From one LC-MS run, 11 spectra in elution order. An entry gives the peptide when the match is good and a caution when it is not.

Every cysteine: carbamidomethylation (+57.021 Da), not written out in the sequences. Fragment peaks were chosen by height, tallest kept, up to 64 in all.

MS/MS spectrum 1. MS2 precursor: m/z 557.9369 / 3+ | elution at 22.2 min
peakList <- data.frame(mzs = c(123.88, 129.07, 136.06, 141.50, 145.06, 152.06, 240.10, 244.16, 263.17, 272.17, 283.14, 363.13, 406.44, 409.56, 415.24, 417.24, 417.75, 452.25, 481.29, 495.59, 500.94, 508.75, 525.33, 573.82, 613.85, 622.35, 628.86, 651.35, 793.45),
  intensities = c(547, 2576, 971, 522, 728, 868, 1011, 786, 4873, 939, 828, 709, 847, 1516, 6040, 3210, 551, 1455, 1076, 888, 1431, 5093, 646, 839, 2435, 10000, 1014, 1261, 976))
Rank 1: no confident match

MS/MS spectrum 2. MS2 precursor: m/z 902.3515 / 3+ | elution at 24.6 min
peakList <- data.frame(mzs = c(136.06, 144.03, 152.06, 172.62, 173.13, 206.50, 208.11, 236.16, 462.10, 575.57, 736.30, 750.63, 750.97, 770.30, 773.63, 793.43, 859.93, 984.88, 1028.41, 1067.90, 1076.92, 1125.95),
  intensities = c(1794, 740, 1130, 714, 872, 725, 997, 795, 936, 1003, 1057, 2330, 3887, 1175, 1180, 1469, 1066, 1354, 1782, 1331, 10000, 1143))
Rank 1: unidentified

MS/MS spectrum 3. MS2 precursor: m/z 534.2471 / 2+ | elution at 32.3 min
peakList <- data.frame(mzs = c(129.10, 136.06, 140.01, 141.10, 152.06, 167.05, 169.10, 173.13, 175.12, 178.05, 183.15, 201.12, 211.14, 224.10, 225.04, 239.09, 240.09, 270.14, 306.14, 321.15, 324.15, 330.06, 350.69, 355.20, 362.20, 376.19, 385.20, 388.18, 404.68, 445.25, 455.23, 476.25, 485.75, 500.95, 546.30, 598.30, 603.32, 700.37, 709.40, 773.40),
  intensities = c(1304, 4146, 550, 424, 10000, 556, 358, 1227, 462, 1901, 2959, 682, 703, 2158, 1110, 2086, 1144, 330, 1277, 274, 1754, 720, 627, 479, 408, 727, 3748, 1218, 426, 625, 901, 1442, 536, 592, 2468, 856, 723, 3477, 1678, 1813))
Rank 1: SLS[Phospho]PGTGGGVR - 99%
Intensity explained: 24%
Peaks accounted for:
- 175.12: y1+
- 445.25: y5+
- 546.30: y6+
- 603.32: y7+
- 700.37: y8+
- 350.69: y8++
- 201.12: b2+
- 385.20: y9-H3PO4++
- 270.14: b3-H3PO4+
- 173.13: a2+

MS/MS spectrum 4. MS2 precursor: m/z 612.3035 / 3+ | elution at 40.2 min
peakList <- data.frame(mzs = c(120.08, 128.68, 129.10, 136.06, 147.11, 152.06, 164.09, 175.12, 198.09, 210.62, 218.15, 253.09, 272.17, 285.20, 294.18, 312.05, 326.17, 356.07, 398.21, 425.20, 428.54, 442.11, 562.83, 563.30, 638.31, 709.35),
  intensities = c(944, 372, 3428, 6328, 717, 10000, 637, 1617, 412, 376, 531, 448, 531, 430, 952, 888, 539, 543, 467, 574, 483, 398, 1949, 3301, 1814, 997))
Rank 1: unidentified

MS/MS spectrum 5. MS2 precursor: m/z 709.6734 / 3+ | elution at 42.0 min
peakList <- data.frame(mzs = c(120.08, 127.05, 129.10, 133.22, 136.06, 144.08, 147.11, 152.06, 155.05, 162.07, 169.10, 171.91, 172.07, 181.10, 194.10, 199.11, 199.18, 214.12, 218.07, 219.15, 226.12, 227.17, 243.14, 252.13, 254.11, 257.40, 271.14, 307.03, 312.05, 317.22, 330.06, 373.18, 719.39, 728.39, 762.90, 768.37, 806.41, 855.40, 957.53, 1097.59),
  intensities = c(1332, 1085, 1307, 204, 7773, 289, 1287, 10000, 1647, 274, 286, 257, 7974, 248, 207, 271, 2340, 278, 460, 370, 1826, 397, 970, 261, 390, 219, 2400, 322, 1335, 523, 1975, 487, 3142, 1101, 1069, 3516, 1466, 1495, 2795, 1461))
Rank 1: GNVFSSPTAAGT[Phospho]PNKETAGLK - 85%
Intensity explained: 52%
Peaks accounted for:
- 147.11: y1+
- 317.22: y3+
- 957.53: y9+
- 768.37: y15++
- 855.40: y17++
- 172.07: b2+
- 271.14: b3+
- 129.10: y1-H2O+
- 1097.59: y11-H3PO4+
- 719.39: y15-H3PO4++
- 762.90: y16-H3PO4++
- 806.41: y17-H3PO4++
- 155.05: b2-NH3+
- 254.11: b3-NH3+
- 144.08: a2+
- 243.14: a3+
- 181.10: internal-PT-H2O
- 199.11: internal-PT
- 214.12: internal-NV
- 120.08: imm F

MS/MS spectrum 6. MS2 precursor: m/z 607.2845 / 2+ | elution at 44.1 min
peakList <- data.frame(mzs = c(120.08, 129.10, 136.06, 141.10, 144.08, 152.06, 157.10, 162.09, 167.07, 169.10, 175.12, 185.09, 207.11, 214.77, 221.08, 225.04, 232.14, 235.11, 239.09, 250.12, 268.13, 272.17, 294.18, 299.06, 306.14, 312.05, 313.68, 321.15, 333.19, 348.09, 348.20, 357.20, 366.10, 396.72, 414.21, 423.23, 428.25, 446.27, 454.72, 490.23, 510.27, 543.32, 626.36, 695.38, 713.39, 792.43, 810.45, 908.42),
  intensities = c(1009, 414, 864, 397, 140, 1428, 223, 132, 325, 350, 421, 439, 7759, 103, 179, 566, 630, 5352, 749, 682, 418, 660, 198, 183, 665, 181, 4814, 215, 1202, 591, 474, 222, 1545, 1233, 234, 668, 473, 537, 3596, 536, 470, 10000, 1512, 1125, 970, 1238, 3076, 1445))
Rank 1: SFAPST[Phospho]PLTGR - 90%; SFAPS[Phospho]TPLTGR - 5%
Positional isomers that this scan does not fully resolve.
Intensity explained: 79%
Peaks accounted for under the best match:
- 175.12: y1+
- 232.14: y2+
- 333.19: y3+
- 446.27: y4+
- 543.32: y5+
- 272.17: y5++
- 908.42: y8+
- 454.72: y8++
- 235.11: b2+
- 306.14: b3+
- 490.23: b5+
- 626.36: y6-H3PO4+
- 313.68: y6-H3PO4++
- 713.39: y7-H3PO4+
- 357.20: y7-H3PO4++
- 810.45: y8-H3PO4+
- 207.11: a2+
- 141.10: internal-AP-CO
- 157.10: internal-PS-CO
- 169.10: internal-AP
- 185.09: internal-PS
- 348.09: internal-PST[Phospho]-H2O
- 366.10: internal-PST[Phospho]
- 120.08: imm F

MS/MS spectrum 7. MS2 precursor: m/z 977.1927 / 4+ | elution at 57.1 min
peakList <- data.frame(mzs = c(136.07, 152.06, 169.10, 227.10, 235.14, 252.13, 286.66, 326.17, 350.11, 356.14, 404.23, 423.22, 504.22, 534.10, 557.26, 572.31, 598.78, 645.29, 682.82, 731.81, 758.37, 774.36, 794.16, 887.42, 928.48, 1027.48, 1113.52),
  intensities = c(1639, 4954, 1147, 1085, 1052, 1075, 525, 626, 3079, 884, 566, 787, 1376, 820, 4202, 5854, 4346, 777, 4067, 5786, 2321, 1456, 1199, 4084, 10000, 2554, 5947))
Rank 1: YVQPPEVIGPM[Oxidation]RPEQFSDEVEPAT[Phospho]PEEGEPATQR - 60%
Peaks accounted for:
- 404.23: y3+
- 572.31: y5+
- 286.66: y5++
- 758.37: y7+
- 887.42: y8+
- 1113.52: y10+
- 557.26: y10++
- 731.81: y13++
- 598.78: y11-H3PO4++
- 682.82: y13-H3PO4++
- 235.14: a2+
- 227.10: internal-PE
- 326.17: internal-PEV
- 350.11: internal-PAT[Phospho]
- 356.14: internal-PEE

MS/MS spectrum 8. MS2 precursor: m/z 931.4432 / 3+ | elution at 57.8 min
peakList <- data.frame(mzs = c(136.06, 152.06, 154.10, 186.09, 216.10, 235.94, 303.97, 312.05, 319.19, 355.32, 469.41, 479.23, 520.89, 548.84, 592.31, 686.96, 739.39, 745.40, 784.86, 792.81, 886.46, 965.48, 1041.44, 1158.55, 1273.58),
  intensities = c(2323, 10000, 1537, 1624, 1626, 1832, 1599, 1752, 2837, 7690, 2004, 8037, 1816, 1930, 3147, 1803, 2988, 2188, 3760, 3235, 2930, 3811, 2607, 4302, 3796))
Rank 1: unknown

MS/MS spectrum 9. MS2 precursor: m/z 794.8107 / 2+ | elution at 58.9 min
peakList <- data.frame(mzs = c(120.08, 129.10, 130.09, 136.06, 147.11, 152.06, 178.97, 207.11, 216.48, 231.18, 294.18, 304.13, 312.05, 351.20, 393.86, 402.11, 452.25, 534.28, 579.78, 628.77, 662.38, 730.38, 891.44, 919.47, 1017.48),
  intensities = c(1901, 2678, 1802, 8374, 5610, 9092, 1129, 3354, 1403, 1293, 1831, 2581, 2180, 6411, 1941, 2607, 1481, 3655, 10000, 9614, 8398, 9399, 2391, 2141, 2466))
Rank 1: AYS[Phospho]PTCS[Phospho]PTLGFK - 98%
Intensity explained: 47%
Peaks accounted for:
- 147.11: y1+
- 294.18: y2+
- 351.20: y3+
- 662.38: y6+
- 402.11: b3+
- 129.10: y1-H2O+
- 130.09: y1-NH3+
- 891.44: y8-H3PO4+
- 628.77: y11-H3PO4++
- 304.13: b3-H3PO4+
- 207.11: a2+
- 120.08: imm F

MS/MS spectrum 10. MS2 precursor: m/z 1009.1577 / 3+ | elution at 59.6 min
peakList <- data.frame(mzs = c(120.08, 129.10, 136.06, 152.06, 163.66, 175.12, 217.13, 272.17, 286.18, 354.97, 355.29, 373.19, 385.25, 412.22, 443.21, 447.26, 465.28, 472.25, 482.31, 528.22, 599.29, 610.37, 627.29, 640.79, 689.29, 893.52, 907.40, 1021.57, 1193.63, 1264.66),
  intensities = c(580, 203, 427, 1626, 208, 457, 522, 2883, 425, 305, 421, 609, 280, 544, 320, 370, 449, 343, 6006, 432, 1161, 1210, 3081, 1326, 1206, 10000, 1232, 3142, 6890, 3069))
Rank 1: FGGEHVPNS[Phospho]PFQVTALAGDQPSVQPPLR - 85%
Intensity explained: 83%
Peaks accounted for:
- 175.12: y1+
- 385.25: y3+
- 482.31: y4+
- 610.37: y5+
- 893.52: y8+
- 447.26: y8++
- 1021.57: y9+
- 1193.63: y11+
- 1264.66: y12+
- 528.22: b5+
- 627.29: b6+
- 689.29: b12++
- 465.28: y4-NH3+
- 907.40: b9-H3PO4+
- 599.29: a6+
- 286.18: internal-TAL
- 373.19: internal-PFQ
- 412.22: internal-QPSV
- 120.08: imm F

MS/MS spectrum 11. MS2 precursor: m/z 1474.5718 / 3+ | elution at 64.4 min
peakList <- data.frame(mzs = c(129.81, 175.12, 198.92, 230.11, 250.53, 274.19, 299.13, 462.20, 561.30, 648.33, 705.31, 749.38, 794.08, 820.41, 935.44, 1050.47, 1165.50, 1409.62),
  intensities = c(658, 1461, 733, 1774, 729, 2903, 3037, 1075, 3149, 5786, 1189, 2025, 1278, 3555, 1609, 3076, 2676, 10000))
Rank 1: TQS[Phospho]YPTDWSDDESNNPFSSTDANGDSNPFDDDATSGTEVR - 25%; TQSYPTDWS[Phospho]DDESNNPFSSTDANGDSNPFDDDATSGTEVR - 10%; TQSYPTDWSDDES[Phospho]NNPFSSTDANGDSNPFDDDATSGTEVR - 10%; TQSYPTDWSDDESNNPFS[Phospho]STDANGDSNPFDDDATSGTEVR - 10%
Positional isomers that this scan does not fully resolve.
Peaks accounted for under the best match:
- 175.12: y1+
- 274.19: y2+
- 561.30: y5+
- 648.33: y6+
- 749.38: y7+
- 820.41: y8+
- 935.44: y9+
- 1050.47: y10+
- 1165.50: y11+
- 1409.62: y13+
- 705.31: y13++
- 230.11: b2+
- 299.13: b3-H3PO4+
- 462.20: b4-H3PO4+

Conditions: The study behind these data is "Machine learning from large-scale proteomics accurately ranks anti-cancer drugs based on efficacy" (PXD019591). Species sampled: Homo sapiens. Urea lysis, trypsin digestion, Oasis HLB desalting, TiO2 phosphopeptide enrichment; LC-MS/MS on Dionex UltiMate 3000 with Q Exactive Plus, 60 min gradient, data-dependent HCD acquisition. Recorded for this sample: material: cancer cell line. Proteins were digested with trypsin. Instrument: Q Exactive Plus.